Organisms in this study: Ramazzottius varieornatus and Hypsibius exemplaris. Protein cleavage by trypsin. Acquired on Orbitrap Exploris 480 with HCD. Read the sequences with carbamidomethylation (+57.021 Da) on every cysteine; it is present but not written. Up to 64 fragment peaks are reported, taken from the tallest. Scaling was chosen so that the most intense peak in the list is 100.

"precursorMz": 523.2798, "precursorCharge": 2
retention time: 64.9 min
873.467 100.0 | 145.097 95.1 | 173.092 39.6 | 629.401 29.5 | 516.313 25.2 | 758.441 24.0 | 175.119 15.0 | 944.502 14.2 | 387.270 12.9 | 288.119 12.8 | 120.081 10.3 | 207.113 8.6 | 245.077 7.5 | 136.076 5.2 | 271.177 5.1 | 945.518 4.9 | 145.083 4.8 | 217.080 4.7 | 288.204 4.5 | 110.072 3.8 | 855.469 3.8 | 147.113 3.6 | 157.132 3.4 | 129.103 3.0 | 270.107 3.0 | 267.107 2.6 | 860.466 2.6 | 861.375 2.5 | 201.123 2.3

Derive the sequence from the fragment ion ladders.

Neutral precursor mass: 1044.545 Da, from m/z 523.2798 at charge 2+.

For the y series, read from the C-terminus and start from water plus a proton (19.018):
y1 175.119: +156.101 = R
y2 288.204: +113.085 = L/I
y3 387.270: +99.066 = V
y4 516.313: +129.043 = E
y5 629.401: +113.088 = L/I
y6 758.441: +129.040 = E
y7 873.467: +115.026 = D
y8 944.502: +71.035 = A
MH+ exceeds the last y ion by 101.05, corresponding to T

b series, N-terminal end first, starting from the mass of a proton (1.007):
b2 173.092: +172.085 = possibly A + T
b3 288.119: +115.027 = D

Matched to TADELEVLR, 1044.545 Da calc. Note that the steps do not separate L from I.

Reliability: very high, 99%
Ion assignments:
145.097: a2
173.092: b2
175.119: y1
217.080: internal DE-CO
245.077: internal DE
270.107: b3-H2O
271.177: y2-NH3
288.119: b3
288.204: y2
387.270: y3
516.313: y4
629.401: y5
758.441: y6
873.467: y7
944.502: y8